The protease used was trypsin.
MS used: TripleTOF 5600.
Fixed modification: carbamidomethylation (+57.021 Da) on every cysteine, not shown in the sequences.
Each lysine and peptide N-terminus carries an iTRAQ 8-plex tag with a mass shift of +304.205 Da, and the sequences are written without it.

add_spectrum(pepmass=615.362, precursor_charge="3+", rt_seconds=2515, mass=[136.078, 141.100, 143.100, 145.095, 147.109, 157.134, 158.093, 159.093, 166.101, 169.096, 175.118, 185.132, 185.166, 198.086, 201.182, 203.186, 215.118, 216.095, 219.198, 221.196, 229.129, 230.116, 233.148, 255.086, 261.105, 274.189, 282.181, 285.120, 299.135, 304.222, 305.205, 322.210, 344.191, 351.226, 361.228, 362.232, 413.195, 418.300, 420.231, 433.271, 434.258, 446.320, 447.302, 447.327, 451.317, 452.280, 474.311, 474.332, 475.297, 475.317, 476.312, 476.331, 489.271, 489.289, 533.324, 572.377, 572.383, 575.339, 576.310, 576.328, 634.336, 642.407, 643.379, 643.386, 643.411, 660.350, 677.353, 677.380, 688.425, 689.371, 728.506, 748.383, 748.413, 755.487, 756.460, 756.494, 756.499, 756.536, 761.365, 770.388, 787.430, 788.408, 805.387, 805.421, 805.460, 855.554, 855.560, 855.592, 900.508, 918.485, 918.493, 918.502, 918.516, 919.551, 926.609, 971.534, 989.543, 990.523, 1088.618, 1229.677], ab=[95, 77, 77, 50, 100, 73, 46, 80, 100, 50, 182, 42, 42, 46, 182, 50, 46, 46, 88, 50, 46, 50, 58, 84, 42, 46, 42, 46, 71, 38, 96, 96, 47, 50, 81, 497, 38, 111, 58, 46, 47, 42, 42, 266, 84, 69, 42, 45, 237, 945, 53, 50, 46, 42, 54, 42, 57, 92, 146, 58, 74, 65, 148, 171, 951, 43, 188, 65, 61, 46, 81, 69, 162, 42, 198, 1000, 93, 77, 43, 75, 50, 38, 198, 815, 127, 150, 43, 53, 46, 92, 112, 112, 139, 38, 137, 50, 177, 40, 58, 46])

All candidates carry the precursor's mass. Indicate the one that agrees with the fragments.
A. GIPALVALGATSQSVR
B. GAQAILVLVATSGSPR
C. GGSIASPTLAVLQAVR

A - GIPALVALGATSQSVR.

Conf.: strong
Peak labels:
175.118 → y1
274.189 → y2
489.271 → y4
576.310 → y5
677.353 → y6
748.383 → y7
805.421 → y8
918.502 → y9
989.543 → y10
1088.618 → y11
362.232 → b1
475.317 → b2
572.377 → b3
643.411 → b4
756.494 → b5
855.560 → b6
926.609 → b7
158.093 → y1-NH3
344.191 → y3-NH3
971.534 → y10-H2O
447.327 → a2
169.096 → internal-PA
282.181 → internal-IPA